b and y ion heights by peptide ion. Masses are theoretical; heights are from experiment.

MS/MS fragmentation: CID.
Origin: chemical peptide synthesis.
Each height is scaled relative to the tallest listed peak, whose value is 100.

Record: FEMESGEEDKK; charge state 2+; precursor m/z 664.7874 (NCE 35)
275.2078=28 = y2
277.1183=47 = b2
353.1743=2 = y6(2+)
390.2347=11 = y3
396.6903=2 = y7(2+)
408.1588=11 = b3
461.2116=2 = y8(2+)
519.2773=18 = y4
526.7319=85 = y9(2+)
537.2014=15 = b4
591.2532=18 = y10(2+)
591.7346=7 = b10(2+)
624.2334=10 = b5
648.3199=9 = y5
681.2549=1 = b6
705.3414=35 = y6
792.3734=89 = y7
810.2974=10 = b7
921.4160=51 = y8
939.3400=8 = b8
1052.4564=100 = y9
1054.3669=44 = b9
1181.4990=3 = y10
1182.4619=10 = b10

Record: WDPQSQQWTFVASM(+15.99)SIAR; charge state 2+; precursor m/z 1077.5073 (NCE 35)
302.1135=1 = b2
359.2401=1 = y3
399.1663=1 = b3
446.2722=2 = y4
499.2604=1 = y9(2+)
527.2249=1 = b4
593.3076=1 = y5
614.2569=1 = b5
680.3396=8 = y6
706.8532=1 = y12(2+)
742.3155=3 = b6
751.3767=19 = y7
814.3985=1 = y14(2+)
850.4451=10 = y8
870.3741=6 = b7
878.4278=1 = y15(2+)
926.9542=100 = y16(2+)
984.4677=2 = y17(2+)
997.5135=11 = y9
1056.4534=7 = b8
1098.5612=14 = y10
1157.5011=5 = b9
1284.6405=14 = y11
1304.5695=4 = b10
1403.6378=8 = b11
1412.6991=10 = y12
1474.6750=5 = b12
1540.7577=4 = y13
1561.7070=1 = b13
1627.7897=6 = y14
1708.7424=1 = b14
1755.8483=1 = y15
1795.7744=1 = b15
1852.9010=1 = y16
1908.8585=1 = b16
1967.9280=1 = y17
1979.8956=2 = b17

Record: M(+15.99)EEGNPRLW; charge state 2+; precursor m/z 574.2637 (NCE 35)
205.0972=17 = y1
277.0853=40 = b2
286.1712=1 = y4(2+)
318.1812=19 = y2
343.1927=2 = y5(2+)
406.1279=67 = b3
415.6767=9 = b7(2+)
436.2247=4 = y7(2+)
463.1493=20 = b4
472.2187=43 = b8(2+)
474.2823=15 = y3
571.3351=2 = y4
577.1923=1 = b5
674.2450=4 = b6
685.3780=23 = y5
742.3995=100 = y6
830.3461=21 = b7
871.4421=76 = y7
943.4302=30 = b8
1000.4847=6 = y8

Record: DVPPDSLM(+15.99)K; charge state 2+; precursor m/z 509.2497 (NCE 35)
147.1128=1 = y1
215.1026=2 = b2
294.1482=1 = y2
305.1493=1 = y5(2+)
312.1554=1 = b3
402.2020=100 = y7(2+)
407.2323=1 = y3
409.2082=1 = b4
451.7362=1 = y8(2+)
494.2643=1 = y4
524.2351=1 = b5
609.2913=1 = y5
611.2672=1 = b6
706.3440=2 = y6
724.3512=1 = b7
803.3968=8 = y7
871.3866=1 = b8
902.4652=1 = y8

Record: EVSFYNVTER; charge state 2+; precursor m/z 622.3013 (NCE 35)
175.1190=2 = y1
229.1183=10 = b2
304.1616=14 = y2
309.6639=1 = y5(2+)
316.1503=3 = b3
391.1956=1 = y6(2+)
405.2092=91 = y3
463.2187=4 = b4
464.7298=11 = y7(2+)
504.2776=27 = y4
508.2458=38 = y8(2+)
557.7800=3 = y9(2+)
618.3206=9 = y5
626.2820=1 = b5
740.3250=2 = b6
781.3839=100 = y6
839.3934=5 = b7
928.4523=18 = y7
940.4411=2 = b8
1015.4843=63 = y8
1069.4836=2 = b9

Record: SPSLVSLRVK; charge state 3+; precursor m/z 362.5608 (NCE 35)
123.5942=1 = y2(2+)
147.1128=2 = y1
185.0921=24 = b2
246.1812=1 = y2
258.1868=1 = y4(2+)
272.1241=1 = b3
301.7029=7 = y5(2+)
351.2371=29 = y6(2+)
385.2082=3 = b4
402.2823=2 = y3
407.7791=15 = y7(2+)
420.7505=3 = b8(2+)
451.2951=100 = y8(2+)
470.2847=4 = b9(2+)
484.2766=3 = b5
499.8215=32 = y9(2+)
515.3664=3 = y4
571.3086=1 = b6
602.3984=9 = y5
684.3926=1 = b7
701.4669=4 = y6
814.5509=1 = y7
840.4938=1 = b8
901.5829=1 = y8

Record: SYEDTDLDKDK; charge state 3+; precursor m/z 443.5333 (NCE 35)
147.1128=1 = y1
195.6210=1 = y3(2+)
251.1026=11 = b2
253.1345=1 = y4(2+)
262.1397=1 = y2
309.6765=2 = y5(2+)
367.1900=1 = y6(2+)
380.1452=1 = b3
390.2347=1 = y3
417.7138=6 = y7(2+)
475.2273=7 = y8(2+)
495.1722=1 = b4
505.2617=1 = y4
534.2300=1 = b9(2+)
539.7486=100 = y9(2+)
591.7435=1 = b10(2+)
596.2198=1 = b5
618.3457=1 = y5
621.2802=7 = y10(2+)
711.2468=1 = b6
733.3727=1 = y6
824.3309=1 = b7
834.4203=1 = y7
939.3578=1 = b8
949.4473=1 = y8

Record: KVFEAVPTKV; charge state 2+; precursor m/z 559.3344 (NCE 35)
228.1707=5 = b2
246.1812=9 = y2
307.6972=1 = y6(2+)
347.2289=4 = y3
375.2391=3 = b3
386.2236=1 = b7(2+)
444.2816=74 = y4
495.2870=1 = y9(2+)
500.7949=4 = b9(2+)
504.2816=7 = b4
543.3501=13 = y5
575.3188=10 = b5
614.3872=13 = y6
674.3872=100 = b6
743.4298=8 = y7
771.4399=4 = b7
872.4876=33 = b8
890.4982=43 = y8
989.5666=30 = y9
1000.5826=3 = b9

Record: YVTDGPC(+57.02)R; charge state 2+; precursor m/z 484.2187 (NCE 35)
175.1190=2 = y1
245.1156=1 = y4(2+)
263.1390=60 = b2
302.6290=1 = y5(2+)
353.1529=8 = y6(2+)
364.1867=12 = b3
432.2024=12 = y3
489.2238=28 = y4
536.2351=4 = b5
604.2508=22 = y5
633.2878=1 = b6
705.2985=100 = y6
793.3185=2 = b7
804.3669=3 = y7

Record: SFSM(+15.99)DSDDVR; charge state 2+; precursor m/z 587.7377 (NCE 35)
175.1190=3 = y1
235.1077=18 = b2
274.1874=19 = y2
322.1397=5 = b3
389.2143=8 = y3
427.1714=2 = y7(2+)
469.1751=6 = b4
470.6875=100 = y8(2+)
504.2412=10 = y4
544.2217=7 = y9(2+)
591.2733=2 = y5
671.2341=3 = b6
706.3002=35 = y6
786.2610=3 = b7
853.3356=16 = y7
901.2880=12 = b8
940.3677=65 = y8
1000.3564=5 = b9
1087.4360=1 = y9

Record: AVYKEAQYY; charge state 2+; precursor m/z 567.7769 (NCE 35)
171.1128=6 = b2
182.0812=19 = y1
334.1761=6 = b3
345.1445=72 = y2
395.7083=4 = b7(2+)
462.2711=5 = b4
473.2031=14 = y3
477.2400=42 = b8(2+)
482.7242=25 = y7(2+)
532.2584=2 = y8(2+)
544.2402=3 = y4
591.3137=4 = b5
662.3508=22 = b6
673.2828=7 = y5
790.4094=100 = b7
801.3777=12 = y6
953.4727=77 = b8
964.4411=57 = y7
1063.5095=1 = y8

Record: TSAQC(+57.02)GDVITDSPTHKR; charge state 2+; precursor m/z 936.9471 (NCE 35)
303.2139=1 = y2
388.1827=2 = b4
440.2728=3 = y3
471.2436=1 = y8(2+)
527.7856=1 = y9(2+)
541.3205=2 = y4
548.2133=3 = b5
577.3198=1 = y10(2+)
605.2348=1 = b6
634.8333=1 = y11(2+)
638.3733=15 = y5
663.3441=1 = y12(2+)
720.2617=10 = b7
725.4053=100 = y6
743.3594=6 = y13(2+)
807.3887=1 = y14(2+)
819.3301=8 = b8
840.4323=13 = y7
842.9072=7 = y15(2+)
849.8912=1 = b16(2+)
886.4232=3 = y16(2+)
941.4799=3 = y8
1033.4619=2 = b10
1054.5640=25 = y9
1148.4888=18 = b11
1153.6324=23 = y10
1235.5209=1 = b12
1268.6593=3 = y11
1325.6808=11 = y12
1433.6213=1 = b14
1485.7114=5 = y13
1570.6802=2 = b15
1613.7700=1 = y14
1684.8071=1 = y15
1698.7751=9 = b16

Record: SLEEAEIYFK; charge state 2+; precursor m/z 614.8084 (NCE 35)
201.1234=17 = b2
294.1812=16 = y2
330.1660=13 = b3
350.1892=1 = y5(2+)
385.7078=1 = y6(2+)
450.2291=1 = y7(2+)
457.2445=47 = y3
459.2086=13 = b4
514.7504=30 = y8(2+)
530.2457=15 = b5
570.3286=30 = y4
571.2924=13 = y9(2+)
659.2883=12 = b6
699.3712=37 = y5
770.4083=41 = y6
772.3723=21 = b7
899.4509=53 = y7
935.4357=16 = b8
1028.4935=100 = y8
1082.5040=13 = b9
1141.5775=1 = y9

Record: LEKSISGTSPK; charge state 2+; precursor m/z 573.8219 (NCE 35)
243.1339=7 = b2
244.1656=10 = y2
245.1370=1 = y5(2+)
286.1761=1 = b5(2+)
331.1976=5 = y3
345.1951=1 = y7(2+)
358.2029=1 = b7(2+)
371.2289=7 = b3
432.2453=2 = y4
452.7585=100 = y9(2+)
458.2609=11 = b4
489.2667=10 = y5
517.2798=19 = y10(2+)
576.2988=1 = y6
658.3770=4 = b6
689.3828=29 = y7
715.3985=1 = b7
776.4149=92 = y8
816.4462=2 = b8
903.4782=6 = b9
904.5098=33 = y9
1000.5309=1 = b10
1033.5524=2 = y10